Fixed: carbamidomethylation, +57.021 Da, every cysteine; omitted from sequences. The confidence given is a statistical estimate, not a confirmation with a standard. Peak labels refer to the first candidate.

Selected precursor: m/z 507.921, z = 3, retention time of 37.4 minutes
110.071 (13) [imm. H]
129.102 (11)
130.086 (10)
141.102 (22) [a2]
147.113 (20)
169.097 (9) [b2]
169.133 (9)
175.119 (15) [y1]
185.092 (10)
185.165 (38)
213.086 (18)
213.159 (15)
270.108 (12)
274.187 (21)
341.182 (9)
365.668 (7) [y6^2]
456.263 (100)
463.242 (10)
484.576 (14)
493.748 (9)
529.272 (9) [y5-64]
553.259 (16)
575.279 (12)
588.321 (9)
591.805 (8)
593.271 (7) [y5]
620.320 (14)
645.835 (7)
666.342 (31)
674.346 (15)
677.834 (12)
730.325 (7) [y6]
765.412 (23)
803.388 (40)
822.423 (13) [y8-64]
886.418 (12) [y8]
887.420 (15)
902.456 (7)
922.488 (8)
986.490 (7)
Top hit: APDGPVVGVHM[Oxidation]VGDR
Reliability: 0.90
Other candidates: none
Modified residues: oxidation on M11
Share of listed intensity explained: 18%
Bond coverage: 5 of 14
Protein match: Dihydrolipoyl dehydrogenase (RAM_11050, A0A9R0NU49)
Location: 392-406
Order taken from the database: A1-P2, D3-V7, G8-V9, M11-D14

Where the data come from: Sample organism: Amycolatopsis mediterranei S699. Recorded for this sample: material: cells. The proteins were cleaved with trypsin. Acquired on Q Exactive.